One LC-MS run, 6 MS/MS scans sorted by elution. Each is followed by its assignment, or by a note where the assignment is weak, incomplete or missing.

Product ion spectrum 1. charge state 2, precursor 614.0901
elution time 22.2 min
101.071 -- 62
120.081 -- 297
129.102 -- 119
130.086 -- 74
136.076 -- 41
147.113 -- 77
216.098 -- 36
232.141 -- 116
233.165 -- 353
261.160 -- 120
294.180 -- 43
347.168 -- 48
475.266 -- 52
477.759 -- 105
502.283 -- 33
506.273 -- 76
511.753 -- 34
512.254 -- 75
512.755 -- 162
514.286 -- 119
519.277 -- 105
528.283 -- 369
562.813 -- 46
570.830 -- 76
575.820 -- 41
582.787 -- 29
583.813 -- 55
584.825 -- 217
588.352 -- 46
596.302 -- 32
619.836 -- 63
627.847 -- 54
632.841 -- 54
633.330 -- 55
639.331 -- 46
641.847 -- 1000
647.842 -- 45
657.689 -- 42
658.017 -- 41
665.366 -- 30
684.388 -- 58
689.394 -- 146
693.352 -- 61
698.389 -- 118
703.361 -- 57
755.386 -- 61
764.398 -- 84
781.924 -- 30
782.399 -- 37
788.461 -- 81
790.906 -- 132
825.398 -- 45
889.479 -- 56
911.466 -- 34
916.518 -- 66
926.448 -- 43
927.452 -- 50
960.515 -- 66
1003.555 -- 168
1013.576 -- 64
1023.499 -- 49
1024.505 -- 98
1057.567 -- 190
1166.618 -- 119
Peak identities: no assignments
Best match: not identified
Some peaks fit a peptide that may have been co-isolated: FIASQQYSQVTLKDGR (3+, m/z 614.33): y2 = 232.141, b2 = 261.160, y3 = 347.168, y4 = 475.266, y6 = 689.394, y7 = 788.461, y8 = 916.518, y9 = 1003.555, y10 = 1166.618

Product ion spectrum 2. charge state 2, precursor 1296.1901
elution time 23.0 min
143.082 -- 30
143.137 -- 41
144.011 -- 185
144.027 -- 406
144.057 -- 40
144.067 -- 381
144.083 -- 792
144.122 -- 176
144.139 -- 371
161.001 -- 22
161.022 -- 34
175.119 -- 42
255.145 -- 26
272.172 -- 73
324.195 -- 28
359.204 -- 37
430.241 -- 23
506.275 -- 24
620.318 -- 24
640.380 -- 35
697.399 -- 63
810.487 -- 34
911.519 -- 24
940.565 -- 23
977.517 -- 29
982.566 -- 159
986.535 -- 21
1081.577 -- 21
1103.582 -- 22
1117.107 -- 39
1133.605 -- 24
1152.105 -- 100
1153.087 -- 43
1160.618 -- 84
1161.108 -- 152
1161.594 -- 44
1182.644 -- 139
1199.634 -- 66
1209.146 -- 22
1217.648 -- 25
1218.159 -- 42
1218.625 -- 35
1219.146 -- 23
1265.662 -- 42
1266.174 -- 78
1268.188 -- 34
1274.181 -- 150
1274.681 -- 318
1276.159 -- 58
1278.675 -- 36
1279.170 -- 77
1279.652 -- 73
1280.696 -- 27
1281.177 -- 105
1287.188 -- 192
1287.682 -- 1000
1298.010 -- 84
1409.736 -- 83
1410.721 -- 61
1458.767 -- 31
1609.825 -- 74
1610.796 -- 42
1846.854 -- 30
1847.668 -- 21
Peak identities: y1 = 175.119, y2-NH3 = 255.145, y2 = 272.172, y3 = 359.204, y4 = 430.241, b5 = 506.275, b6 = 620.318, y6 = 640.380, y7 = 697.399, y8 = 810.487, y9 = 911.519, b9 = 977.517, y10 = 982.566, y18++ = 986.535, b20++ = 1081.577, y20-NH3++ = 1103.582, b21++ = 1117.107, b10 = 1133.605, b22-NH3++ = 1152.105, b22++ = 1160.618, y12 = 1182.644, b23++ = 1209.146, b11 = 1280.696, p-H2O++ = 1287.188, p-NH3++ = 1287.682, b12 = 1409.736, y14 = 1458.767, b14 = 1609.825
Best match: SALPHNKTQRFEAEATLGPLASPR (confidence 99%)
Modified residues: none; Elemental formula: C113H183N35O35; Error: +1.6 ppm; Share of listed intensity explained: 37%

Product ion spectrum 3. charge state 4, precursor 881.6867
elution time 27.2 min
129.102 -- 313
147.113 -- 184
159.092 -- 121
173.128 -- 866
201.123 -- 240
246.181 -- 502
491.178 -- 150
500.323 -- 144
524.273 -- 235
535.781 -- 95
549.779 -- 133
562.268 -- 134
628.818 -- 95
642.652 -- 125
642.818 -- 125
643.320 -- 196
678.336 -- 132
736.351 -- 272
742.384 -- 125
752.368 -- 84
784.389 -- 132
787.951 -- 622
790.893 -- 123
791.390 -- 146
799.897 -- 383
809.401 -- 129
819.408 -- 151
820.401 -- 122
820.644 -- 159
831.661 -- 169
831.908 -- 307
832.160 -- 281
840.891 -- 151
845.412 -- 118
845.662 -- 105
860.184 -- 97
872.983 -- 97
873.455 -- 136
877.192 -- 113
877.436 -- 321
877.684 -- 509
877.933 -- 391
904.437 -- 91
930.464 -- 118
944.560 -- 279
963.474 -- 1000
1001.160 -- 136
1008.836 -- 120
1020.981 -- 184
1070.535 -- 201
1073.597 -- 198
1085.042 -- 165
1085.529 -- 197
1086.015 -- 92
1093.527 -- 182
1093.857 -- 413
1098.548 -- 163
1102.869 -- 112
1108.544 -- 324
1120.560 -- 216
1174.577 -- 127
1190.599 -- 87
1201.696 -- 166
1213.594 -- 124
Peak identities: y1-H2O = 129.102, y1 = 147.113, W immonium = 159.092, a2 = 173.128, b2 = 201.123, y2 = 246.181, int. PDYD = 491.178, y4 = 524.273, b9++ = 549.779, y16+++ = 642.652, b10++ = 642.818, b10++ isotope = 643.320, b11++ = 678.336, y6 = 736.351, b12++ = 742.384, b13-H2O++ = 790.893, b13-NH3++ = 791.390, b13++ = 799.897, y20+++ = 809.401, y27++++ = 831.661, y27++++ isotope = 831.908, y27++++ 2nd isotope = 832.160, p-NH3++++ = 877.436, p-NH3++++ isotope = 877.684, p-NH3++++ 2nd isotope = 877.933, y16++ = 963.474, y24+++ = 1008.836, y17++ = 1020.981, y26+++ = 1070.535, y18++ = 1085.042, b27+++ = 1093.527, b27+++ isotope = 1093.857, b9 = 1098.548, y27+++ = 1108.544, y19++ = 1120.560, y9 = 1174.577, y20++ = 1213.594
Best match: SLNGQWKFHWAKDPQSRPADFYKPDYDVK (confidence 90%)
Modified residues: none; Elemental formula: C164H231N43O45; Error: +1.9 ppm; Share of listed intensity explained: 71%

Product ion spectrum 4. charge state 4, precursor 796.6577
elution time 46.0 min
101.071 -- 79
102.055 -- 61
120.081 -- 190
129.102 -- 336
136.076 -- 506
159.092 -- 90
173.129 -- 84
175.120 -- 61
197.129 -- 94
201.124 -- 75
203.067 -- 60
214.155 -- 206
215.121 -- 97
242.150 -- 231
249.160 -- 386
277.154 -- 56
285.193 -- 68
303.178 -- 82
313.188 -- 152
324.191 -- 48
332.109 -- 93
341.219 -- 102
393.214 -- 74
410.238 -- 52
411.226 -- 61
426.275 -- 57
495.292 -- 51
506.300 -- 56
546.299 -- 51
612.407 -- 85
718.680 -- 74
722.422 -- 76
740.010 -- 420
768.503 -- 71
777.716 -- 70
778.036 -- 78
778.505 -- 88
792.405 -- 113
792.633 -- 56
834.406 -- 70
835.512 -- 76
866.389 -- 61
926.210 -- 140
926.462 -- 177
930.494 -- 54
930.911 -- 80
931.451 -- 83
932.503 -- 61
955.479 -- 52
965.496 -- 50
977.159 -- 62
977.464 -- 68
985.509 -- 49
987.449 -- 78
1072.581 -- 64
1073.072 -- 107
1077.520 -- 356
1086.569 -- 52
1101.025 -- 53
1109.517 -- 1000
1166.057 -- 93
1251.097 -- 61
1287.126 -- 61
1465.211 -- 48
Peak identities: a1 = 101.071, E immonium = 102.055, F immonium = 120.081, int. SI-CO = 173.129, y1 = 175.120, int. SI = 201.124, a2 = 214.155, b2 = 242.150, y2 = 303.178, int. IAAG = 313.188, b3-NH3 = 324.191, b3 = 341.219, b4-H2O = 410.238, b4-NH3 = 411.226, b8-H2O = 722.422, y19+++ = 740.010, y20+++ = 777.716, p-NH3++++ = 792.405, y22+++ = 834.406, b9-H2O = 835.512, y15++ = 866.389, y16++ = 930.911, y17++ = 987.449, y19-CH4SO++ = 1077.520, y19++ = 1109.517, y20++ = 1166.057, y22++ = 1251.097
Best match: QLVSIAAGLIPFLEHDDANRALM[+15.9949]GSNMQR (confidence 65%); or QLVSIAAGLIPFLEHDDANRALMGSNM[+15.9949]QR (confidence 25%)
Positional isomers that this scan does not fully resolve.

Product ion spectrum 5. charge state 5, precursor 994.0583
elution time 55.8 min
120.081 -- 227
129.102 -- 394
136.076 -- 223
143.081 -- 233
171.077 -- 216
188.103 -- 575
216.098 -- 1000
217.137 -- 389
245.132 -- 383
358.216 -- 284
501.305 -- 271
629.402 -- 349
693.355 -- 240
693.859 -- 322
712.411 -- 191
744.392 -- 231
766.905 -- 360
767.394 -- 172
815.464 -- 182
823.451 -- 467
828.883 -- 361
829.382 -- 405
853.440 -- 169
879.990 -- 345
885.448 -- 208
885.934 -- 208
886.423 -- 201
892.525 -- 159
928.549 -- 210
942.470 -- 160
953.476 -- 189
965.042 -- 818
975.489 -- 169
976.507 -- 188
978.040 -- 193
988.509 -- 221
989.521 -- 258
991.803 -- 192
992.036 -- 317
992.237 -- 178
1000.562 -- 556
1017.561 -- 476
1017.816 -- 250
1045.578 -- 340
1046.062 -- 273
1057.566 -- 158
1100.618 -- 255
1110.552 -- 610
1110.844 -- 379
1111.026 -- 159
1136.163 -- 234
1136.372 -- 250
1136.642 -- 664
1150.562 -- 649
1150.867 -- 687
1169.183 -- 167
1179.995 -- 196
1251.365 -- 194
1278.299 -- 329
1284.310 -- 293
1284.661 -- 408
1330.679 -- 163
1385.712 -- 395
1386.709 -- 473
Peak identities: no assignments
Best match: unidentified

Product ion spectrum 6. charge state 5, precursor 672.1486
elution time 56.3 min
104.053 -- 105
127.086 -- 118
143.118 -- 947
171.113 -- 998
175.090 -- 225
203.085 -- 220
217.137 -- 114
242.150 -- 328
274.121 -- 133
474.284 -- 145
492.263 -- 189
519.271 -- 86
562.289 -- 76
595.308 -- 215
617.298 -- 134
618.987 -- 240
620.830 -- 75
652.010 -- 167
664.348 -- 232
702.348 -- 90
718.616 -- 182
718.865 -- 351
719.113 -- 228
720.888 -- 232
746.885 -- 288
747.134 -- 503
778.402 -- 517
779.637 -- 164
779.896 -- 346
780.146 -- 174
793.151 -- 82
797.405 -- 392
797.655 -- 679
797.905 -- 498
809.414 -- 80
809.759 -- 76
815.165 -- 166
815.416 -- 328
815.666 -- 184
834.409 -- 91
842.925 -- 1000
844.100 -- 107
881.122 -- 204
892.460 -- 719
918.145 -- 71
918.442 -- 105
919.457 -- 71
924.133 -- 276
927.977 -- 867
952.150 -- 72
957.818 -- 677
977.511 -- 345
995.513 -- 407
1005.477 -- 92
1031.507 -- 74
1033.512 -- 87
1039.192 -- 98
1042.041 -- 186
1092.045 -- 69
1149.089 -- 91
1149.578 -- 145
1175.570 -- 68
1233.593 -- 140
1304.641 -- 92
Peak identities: M immonium = 104.053, a2 = 143.118, b2 = 171.113, int. AM-CO = 175.090, int. AM = 203.085, b3 = 242.150, int. AAM = 274.121, y3 = 474.284, y7++ = 492.263, y12+++ = 519.271, y13+++ = 562.289, y14+++ = 595.308, y15+++ = 618.987, y9++ = 620.830, y16+++ = 652.010, y10++ = 664.348, b13++ = 702.348, y11++ = 720.888, y12++ = 778.402, y13-NH3++ = 834.409, y13++ = 842.925, y22+++ = 881.122, y14++ = 892.460, y15-NH3++ = 919.457, y23+++ = 924.133, y15++ = 927.977, y24+++ = 957.818, y16++ = 977.511, y25+++ = 995.513, y17-NH3++ = 1033.512, y26+++ = 1039.192, y17++ = 1042.041, y19++ = 1149.089
Best match: VAAMLTELCKDVEVAVEDISKETRHDLWR (confidence 99%)
Modified residues: none; Elemental formula: C145H238N40O47S2; Error: +4.8 ppm; Share of listed intensity explained: 63%

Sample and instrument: Sample origin: Akkermansia muciniphila ATCC BAA-835. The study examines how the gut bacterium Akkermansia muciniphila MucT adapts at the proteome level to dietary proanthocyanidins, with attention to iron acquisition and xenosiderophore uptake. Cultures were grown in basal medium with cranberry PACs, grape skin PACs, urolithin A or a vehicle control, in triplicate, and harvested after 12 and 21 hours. Recorded for this sample: strain: MucT (ATCC BAA-835); material: cells; medium: basal medium; treatment: vehicle control; time: 21 h. The digest was prepared with trypsin. For these measurements the instrument was Orbitrap Exploris 480 and fragmentation was done by HCD.